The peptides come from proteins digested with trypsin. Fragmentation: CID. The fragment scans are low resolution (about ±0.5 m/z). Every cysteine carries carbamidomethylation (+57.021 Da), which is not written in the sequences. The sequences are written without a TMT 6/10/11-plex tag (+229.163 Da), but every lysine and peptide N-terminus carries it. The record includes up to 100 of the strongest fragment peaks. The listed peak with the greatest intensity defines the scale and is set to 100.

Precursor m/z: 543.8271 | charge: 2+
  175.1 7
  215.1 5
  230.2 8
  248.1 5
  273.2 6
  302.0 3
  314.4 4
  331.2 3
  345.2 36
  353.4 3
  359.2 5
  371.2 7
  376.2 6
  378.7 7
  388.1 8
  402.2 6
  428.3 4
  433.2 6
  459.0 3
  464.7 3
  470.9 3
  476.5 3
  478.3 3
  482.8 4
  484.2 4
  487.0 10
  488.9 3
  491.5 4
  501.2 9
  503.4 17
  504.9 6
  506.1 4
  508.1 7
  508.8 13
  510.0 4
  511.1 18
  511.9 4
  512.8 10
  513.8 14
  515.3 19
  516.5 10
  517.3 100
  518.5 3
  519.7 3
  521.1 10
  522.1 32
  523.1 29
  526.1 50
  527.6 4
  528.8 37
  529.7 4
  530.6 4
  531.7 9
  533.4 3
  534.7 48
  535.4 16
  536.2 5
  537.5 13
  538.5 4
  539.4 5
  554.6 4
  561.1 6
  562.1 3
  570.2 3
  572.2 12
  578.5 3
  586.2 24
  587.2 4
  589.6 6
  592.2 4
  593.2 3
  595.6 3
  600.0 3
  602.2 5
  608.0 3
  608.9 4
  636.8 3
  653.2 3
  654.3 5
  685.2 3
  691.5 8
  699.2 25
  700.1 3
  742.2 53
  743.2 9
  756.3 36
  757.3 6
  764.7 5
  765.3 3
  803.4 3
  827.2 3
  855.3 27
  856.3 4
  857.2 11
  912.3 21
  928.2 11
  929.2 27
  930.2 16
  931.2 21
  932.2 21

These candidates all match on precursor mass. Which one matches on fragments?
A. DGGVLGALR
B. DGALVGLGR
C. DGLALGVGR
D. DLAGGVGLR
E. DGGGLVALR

DGLALGVGR (C). Matched ions (b and y): 10 for A, 9 for B, 15 for C, 7 for D and 10 for E.

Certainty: 99%
Assigned peaks: 742.2 y8 | 534.7 parent-H2O^2 | 345.2 b1 | 756.3 b6 | 855.3 b7 | 699.2 b5 | 586.2 b4 | 912.3 b8 | 515.3 b3 | 572.2 y6 | 487.0 a3 | 743.2 y8+i | 501.2 y5 | 388.1 y4 | 175.1 y1 | 757.3 b6+i | 402.2 b2 | 587.2 b4+i | 856.3 b7+i | 685.2 y7 | 700.1 b5+i | 331.2 y3